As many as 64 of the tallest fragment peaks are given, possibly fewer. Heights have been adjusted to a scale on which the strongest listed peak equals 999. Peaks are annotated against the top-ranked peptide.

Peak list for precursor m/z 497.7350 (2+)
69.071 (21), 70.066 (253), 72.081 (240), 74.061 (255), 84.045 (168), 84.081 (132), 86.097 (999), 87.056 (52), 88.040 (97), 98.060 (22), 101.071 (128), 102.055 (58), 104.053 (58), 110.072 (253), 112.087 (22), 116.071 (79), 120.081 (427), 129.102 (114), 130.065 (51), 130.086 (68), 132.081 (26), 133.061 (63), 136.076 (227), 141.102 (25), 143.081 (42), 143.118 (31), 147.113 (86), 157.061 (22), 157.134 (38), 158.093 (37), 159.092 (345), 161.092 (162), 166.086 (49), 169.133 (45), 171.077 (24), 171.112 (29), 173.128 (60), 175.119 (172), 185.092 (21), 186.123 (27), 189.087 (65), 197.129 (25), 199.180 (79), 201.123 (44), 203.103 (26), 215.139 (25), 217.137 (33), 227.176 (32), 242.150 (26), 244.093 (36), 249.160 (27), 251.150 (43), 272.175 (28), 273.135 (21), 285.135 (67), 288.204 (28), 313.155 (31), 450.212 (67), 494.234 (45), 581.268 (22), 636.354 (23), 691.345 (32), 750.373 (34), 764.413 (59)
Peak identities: 74.061 a1; 84.045 imm. Q-NH3; 86.097 imm. L/I; 88.040 imm. D; 101.071 imm. Q; 110.072 imm. H; 120.081 imm. F; 161.092 a2; 166.086 y1; 171.077 b2-H2O; 189.087 b2; 313.155 y2; 450.212 y3; 494.234 internal DQIH
Peptide: TSDQIHFF, probability 0.55
Measured neutral mass: 993.455 Da

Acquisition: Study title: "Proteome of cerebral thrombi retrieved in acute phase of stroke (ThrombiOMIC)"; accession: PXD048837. The biological material was derived from Homo sapiens. The sample: material: cerebral thrombus; clinical group: acute ischemic stroke with large vessel occlusion; treatment: mechanical thrombectomy; extract: gel portion 130-40 kDa, in-gel tryptic digest. Proteolytic enzyme: trypsin. Acquisition details: instrument Q Exactive, fragmentation HCD.